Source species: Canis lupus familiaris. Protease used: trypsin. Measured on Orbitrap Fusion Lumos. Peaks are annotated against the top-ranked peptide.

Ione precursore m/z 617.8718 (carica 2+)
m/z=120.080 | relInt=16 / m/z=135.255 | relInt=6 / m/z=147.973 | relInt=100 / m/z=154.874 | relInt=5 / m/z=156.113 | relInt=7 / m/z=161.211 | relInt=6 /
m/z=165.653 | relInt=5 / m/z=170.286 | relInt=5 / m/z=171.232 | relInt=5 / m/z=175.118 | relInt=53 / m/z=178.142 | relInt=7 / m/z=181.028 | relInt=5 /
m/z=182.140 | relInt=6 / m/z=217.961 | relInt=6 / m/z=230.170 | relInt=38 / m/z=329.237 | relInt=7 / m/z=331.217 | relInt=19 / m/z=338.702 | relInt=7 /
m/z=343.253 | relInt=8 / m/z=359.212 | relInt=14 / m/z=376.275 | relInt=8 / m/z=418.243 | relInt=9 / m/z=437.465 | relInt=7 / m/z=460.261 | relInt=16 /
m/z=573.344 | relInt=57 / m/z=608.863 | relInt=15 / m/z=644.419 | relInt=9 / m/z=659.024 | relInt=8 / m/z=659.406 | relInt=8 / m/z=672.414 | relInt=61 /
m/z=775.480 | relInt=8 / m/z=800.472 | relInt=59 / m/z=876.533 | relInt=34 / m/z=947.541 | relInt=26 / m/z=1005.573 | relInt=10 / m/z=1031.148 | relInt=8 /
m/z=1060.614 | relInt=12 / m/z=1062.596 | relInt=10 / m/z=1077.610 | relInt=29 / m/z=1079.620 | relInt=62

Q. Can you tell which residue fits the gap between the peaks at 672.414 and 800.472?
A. Spacing 128.058 -> glutamine (Q), residue mass 128.059.

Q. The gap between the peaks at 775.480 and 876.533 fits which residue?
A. A residue mass of 101.048, that of threonine (T), matches the observed gap of 101.053.

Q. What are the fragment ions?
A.
- y1, 175.118
- y6, 775.480
- y7, 876.533
- b1, 359.212
- b2, 460.261
- b3, 573.344
- b4, 672.414
- b5, 800.472
- b6, 947.541
- b7, 1060.614
- y3-NH3, 418.243
- a1, 331.217
- a4, 644.419
- p-H2O^2+, 608.863
- immonium F, 120.080
- cleaved tag, 230.170

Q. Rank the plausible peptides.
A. [+229.1629]-ETLVQFLR, very high, 99%

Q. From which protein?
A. Aldehyde dehydrogenase 4 family member A1 (ALDH4A1, A0A8C0MUF2), residues 3404 to 3411; the same sequence is also encoded elsewhere (other genes: 1).

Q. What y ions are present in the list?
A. y1, y6 and y7.